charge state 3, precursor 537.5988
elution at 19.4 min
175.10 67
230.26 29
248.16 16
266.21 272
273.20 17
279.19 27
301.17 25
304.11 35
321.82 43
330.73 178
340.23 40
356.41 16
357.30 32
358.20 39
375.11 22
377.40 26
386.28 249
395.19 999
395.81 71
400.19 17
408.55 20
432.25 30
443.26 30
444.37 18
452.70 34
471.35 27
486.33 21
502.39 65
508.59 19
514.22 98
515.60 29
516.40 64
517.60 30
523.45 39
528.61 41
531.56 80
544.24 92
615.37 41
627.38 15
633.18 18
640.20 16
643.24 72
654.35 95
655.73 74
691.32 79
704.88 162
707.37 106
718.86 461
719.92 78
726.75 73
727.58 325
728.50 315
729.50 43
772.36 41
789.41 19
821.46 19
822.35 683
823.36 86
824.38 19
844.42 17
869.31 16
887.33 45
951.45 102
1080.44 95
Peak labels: 175.10 is y1, 266.21 is y4^2, 301.17 is b1, 304.11 is y2, 330.73 is y5^2, 340.23 is b2-18, 358.20 is b2, 386.28 is y6-18^2, 395.19 is y6^2, 443.26 is y3-17, 452.70 is y7^2, 514.22 is y4-17, 544.24 is b3, 654.35 is b9^2, 655.73 is y10^2, 707.37 is b4, 718.86 is b10^2, 772.36 is y6-17, 789.41 is y6, 822.35 is b5, 823.36 is b5 13C, 887.33 is y7-17, 951.45 is b6, 1080.44 is b7
First choice: (+229.16)-AGWYDEEARER (prob. 0.99)
Mods: a TMT 6/10/11-plex tag on the N-terminus | Mass error: +3.6 ppm | Matched intensity: 65% | Source protein: E3 ubiquitin-protein ligase TRIM56 (Trim56, Q80VI1) | Organism: Mus musculus | Measured neutral mass: 1609.775 Da | Residues the ladder does not order: A8-R9

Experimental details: The sample was taken from Mus musculus. Protease for the digest: trypsin. Fragmentation was carried out by CID, with LTQ Orbitrap Velos as the instrument. Low-resolution MS/MS; allow 0.5 m/z on fragment masses.